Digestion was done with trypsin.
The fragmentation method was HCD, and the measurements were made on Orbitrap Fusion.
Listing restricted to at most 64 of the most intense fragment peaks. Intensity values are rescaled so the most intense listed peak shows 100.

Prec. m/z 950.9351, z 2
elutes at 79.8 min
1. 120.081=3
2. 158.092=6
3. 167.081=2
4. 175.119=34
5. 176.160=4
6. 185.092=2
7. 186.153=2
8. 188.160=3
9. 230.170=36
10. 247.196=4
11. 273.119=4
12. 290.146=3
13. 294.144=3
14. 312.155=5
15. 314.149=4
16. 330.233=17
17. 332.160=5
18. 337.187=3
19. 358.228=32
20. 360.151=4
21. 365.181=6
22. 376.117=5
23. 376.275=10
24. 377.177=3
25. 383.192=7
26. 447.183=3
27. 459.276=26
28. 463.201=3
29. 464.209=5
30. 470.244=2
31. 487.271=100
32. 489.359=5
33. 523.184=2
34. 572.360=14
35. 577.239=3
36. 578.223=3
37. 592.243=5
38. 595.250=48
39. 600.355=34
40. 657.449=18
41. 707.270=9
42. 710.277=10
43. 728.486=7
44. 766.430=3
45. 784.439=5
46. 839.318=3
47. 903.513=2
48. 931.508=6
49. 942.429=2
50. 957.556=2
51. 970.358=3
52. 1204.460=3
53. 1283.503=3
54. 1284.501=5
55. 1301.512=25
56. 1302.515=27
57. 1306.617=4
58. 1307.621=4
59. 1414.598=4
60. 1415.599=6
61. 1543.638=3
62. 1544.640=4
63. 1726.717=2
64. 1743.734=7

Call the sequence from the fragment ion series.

Precursor m/z 950.9351, charge 2+, neutral mass 1899.856 Da.

From a start of water plus a proton (19.018), the y ions read from the C-terminal end:
y1 175.119: +156.101 = R
y2 290.146: +115.027 = D
y3 377.177: +87.031 = S
y4 464.209: +87.032 = S
y5 595.250: +131.041 = M
y6 710.277: +115.027 = D
y7 839.318: +129.041 = E
y8 970.358: +131.040 = M
y10 1204.460: +234.102 = possibly A + Y, or F + S, or H + P
y11 1301.512: +97.052 = P
y12 1414.598: +113.086 = L/I
y13 1543.638: +129.040 = E
Gap from the last y ion to MH+: 357.22 = Q with the terminal +229.16

b ladder as read from the N-terminus, with a proton (1.007) as the base:
b1 358.228: +357.221 = Q with the terminal +229.16
b2 487.271: +129.043 = E
b3 600.355: +113.084 = L/I
b5 784.439: +184.084 = possibly P + S
b6 931.508: +147.069 = F
b 1306.617: +375.109 = an unresolved gap

Joining the ladders at b 784.439 and y 1204.460: 87.03 = S

Result: (+229.16)-QEIPSFMEDMSSDR, 1899.855 Da (calculated). Telling L from I takes more than these masses.

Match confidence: 99%
Matched peaks: 175.119 (y1); 290.146 (y2); 377.177 (y3); 464.209 (y4); 595.250 (y5); 710.277 (y6); 839.318 (y7); 970.358 (y8); 1204.460 (y10); 1301.512 (y11); 1414.598 (y12); 1543.638 (y13); 358.228 (b1); 487.271 (b2); 600.355 (b3); 784.439 (b5); 931.508 (b6); 1306.617 (b9); 158.092 (y1-NH3); 273.119 (y2-NH3); 360.151 (y3-NH3); 447.183 (y4-NH3); 577.239 (y5-H2O); 578.223 (y5-NH3); 1283.503 (y11-H2O); 470.244 (b2-NH3); 766.430 (b5-H2O); 330.233 (a1); 459.276 (a2); 572.360 (a3); 903.513 (a6); 942.429 (precursor-NH3²⁺); 167.081 (int PS-H2O); 185.092 (int PS); 314.149 (int PSF-H2O); 332.160 (int PSF); 376.117 (int MED); 463.201 (int PSFM); 523.184 (int FMED); 592.243 (int PSFME); 707.270 (int PSFMED); 120.081 (imm(F)); 230.170 (cleaved tag); 1284.501 (y11-H2O iso1); 1302.515 (y11 iso1); 1307.621 (b9 iso1); 1415.599 (y12 iso1); 1544.640 (y13 iso1)